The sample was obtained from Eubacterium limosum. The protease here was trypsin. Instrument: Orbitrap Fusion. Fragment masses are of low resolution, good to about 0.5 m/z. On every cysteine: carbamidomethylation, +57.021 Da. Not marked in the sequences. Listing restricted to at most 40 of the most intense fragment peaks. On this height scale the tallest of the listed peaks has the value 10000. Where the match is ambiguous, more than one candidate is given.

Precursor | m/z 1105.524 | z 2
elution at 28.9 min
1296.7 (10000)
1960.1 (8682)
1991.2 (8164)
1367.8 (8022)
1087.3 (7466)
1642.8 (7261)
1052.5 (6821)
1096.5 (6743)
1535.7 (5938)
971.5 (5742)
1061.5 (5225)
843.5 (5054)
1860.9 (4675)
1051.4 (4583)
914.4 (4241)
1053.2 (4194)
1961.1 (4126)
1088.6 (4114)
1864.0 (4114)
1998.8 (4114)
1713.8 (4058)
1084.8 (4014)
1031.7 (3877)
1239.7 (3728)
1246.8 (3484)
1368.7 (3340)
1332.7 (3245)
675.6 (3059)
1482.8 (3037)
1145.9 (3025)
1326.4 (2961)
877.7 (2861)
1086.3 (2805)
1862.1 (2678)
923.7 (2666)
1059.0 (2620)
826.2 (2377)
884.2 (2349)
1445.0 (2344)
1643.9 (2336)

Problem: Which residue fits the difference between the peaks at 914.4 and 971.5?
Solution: The gap comes to 57.1. The residue that fits is glycine (G), residue mass 57.0.

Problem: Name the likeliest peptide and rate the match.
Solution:
- HIVFACDAGMGSSAMGATVLSK | 99%

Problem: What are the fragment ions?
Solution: 675.6 [y7+]; 843.5 [b7+]; 877.7 [y9+]; 914.4 [b8+]; 923.7 [b19-H2O++]; 971.5 [b9+]; 1051.4 [y11+]; 1096.5 [prec-H2O++]; 1239.7 [y13+]; 1246.8 [b12+]; 1296.7 [y14+]; 1367.8 [y15+]; 1368.7 [y15+ isotope]; 1482.8 [y16+]; 1535.7 [b15+]; 1642.8 [y17+]; 1643.9 [y17+ isotope]; 1713.8 [y18+]; 1860.9 [y19+]; 1862.1 [y19+ isotope]; 1864.0 [b19+]; 1960.1 [y20+]; 1961.1 [y20+ isotope]

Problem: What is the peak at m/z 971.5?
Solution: You are looking at b9+ at m/z 971.5, which corresponds to the first 9 residues (HIVFACDAG), charge 1+.

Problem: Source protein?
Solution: Mannitol-specific phosphotransferase enzyme IIA component (PTZ04_10125, A0ABT5UNT7), residues 373 to 394 (not unique: other genes encoding it, 2).